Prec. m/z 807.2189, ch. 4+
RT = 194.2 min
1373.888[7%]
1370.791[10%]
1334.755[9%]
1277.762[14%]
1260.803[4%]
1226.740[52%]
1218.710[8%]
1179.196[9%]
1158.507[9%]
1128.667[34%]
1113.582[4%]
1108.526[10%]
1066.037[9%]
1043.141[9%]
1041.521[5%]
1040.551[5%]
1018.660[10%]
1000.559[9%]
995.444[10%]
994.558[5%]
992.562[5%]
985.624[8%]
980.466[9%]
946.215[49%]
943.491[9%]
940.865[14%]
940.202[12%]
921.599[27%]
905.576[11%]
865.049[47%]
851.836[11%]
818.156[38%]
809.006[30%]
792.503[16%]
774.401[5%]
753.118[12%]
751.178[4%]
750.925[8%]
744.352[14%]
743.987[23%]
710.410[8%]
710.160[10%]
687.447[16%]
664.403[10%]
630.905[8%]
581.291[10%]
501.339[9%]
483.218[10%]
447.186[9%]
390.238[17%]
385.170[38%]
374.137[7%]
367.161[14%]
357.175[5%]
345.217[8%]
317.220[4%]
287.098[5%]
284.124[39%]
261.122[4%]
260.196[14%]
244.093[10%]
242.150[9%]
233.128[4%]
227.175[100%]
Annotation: 260.196 y2+ +IK, 501.339 y4+ +IQ, 664.403 y5+ +Y, 792.503 y6+ +K, 905.576 y7+ +I, 1018.660 y8+ +L, 1260.803 y10+ +NK, 630.905 y10++, 1373.888 y11+ +L, 687.447 y11++, 743.987 y12++ +I, 865.049 y14++ +LE, 921.599 y15++ +L, 985.624 y16++ +Q, 1043.141 y17++ +D, 1128.667 y19++ +GN, 1226.740 y21++ +PV, 818.156 y21+++, 851.836 y22+++ +T, 1334.755 y23++ +D, 946.215 y25+++ +PA, 1000.559 y26+++ +Y, 227.175 b2+ +LL, 390.238 b3+ +Y, 774.401 b7+, 233.128 YP-CO internal, 242.150 QL internal, 244.093 DQ internal, 261.122 YP internal, 284.124 PAD internal, 287.098 GND internal, 357.175 DQL internal, 385.170 PADT internal, 447.186 YPAD internal, 483.218 PVGND internal, 581.291 PADTPV internal
Best hit: LLYPADTPVGNDQLLEILNKLIKYIQIK
Reliability: 0.99
Modified residues: none; Monoisotopic mass: 3224.8424 Da; Precursor error: +1.3 ppm; Explained intensity: 72%; Source protein: Periostin (POSTN, Q15063); Residues: 627-654; Measured neutral mass: 3224.846 Da; Order not fixed by the main ion series: P4-A5, P8-V9, G10-N11, L15-E16, N19-K20, I25-Q26, I27-K28

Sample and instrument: Sample from Homo sapiens. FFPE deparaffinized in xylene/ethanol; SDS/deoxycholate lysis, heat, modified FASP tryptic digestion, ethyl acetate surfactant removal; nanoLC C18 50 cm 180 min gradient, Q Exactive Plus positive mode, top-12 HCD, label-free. Conditions of this sample: material: colon mucosal biopsy (sigmoid colon); clinical group: healthy; treatment: snap frozen; time: 0 min before stabilization; method: label-free nanoLC-MS/MS, Q Exactive Plus, positive HCD. Digestion was done with trypsin. Fragmented using HCD.